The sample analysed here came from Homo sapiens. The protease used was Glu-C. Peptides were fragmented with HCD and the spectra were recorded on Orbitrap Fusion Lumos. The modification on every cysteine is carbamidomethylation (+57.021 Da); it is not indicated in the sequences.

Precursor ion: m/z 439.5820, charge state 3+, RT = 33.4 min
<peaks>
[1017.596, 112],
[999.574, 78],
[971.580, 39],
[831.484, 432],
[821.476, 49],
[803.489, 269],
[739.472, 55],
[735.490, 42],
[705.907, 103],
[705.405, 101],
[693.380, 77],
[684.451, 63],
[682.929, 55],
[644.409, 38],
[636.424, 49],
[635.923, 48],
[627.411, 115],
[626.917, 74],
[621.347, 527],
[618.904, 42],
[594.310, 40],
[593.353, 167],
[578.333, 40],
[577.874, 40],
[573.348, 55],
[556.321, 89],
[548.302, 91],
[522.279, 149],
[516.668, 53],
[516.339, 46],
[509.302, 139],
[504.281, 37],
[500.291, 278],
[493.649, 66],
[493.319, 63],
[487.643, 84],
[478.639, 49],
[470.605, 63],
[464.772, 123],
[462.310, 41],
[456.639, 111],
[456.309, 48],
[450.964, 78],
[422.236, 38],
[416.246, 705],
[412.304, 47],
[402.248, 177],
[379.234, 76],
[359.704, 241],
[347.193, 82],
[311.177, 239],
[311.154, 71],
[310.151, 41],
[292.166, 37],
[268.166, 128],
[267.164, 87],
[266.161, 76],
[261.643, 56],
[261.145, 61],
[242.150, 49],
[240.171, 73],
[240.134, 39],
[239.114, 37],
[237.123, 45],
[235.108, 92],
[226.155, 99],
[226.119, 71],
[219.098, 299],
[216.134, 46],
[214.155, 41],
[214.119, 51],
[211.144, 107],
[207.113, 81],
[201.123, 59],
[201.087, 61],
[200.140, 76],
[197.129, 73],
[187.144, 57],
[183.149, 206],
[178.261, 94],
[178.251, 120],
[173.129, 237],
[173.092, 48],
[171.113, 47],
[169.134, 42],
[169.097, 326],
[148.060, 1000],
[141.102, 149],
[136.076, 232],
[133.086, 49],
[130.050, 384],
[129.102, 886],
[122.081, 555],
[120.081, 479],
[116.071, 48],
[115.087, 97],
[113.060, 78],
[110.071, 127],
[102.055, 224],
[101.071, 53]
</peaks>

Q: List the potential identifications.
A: RDLHVPIPAVAE
Confidence: high

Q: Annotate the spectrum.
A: 148.06 y1, 219.10 y2, 522.28 b4, 261.64 b4 2+, 621.35 b5, 311.18 b5 2+, 359.70 b6 2+, 831.48 b7, 416.25 b7 2+, 464.77 b8 2+, 999.57 b9, 500.29 b9 2+, 130.05 y1-H2O, 201.09 y2-H2O, 593.35 a5, 803.49 a7, 971.58 a9, 242.15 internal AVA, 268.17 internal PAV, 379.23 internal PIPA, 102.06 E immonium, 110.07 H immonium

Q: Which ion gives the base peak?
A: Assignment for m/z 148.060: y1, i.e. the last residue (E), charge 1+.

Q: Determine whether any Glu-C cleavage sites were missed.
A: Missed cleavages: none.

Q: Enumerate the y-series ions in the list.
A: y1 and y2.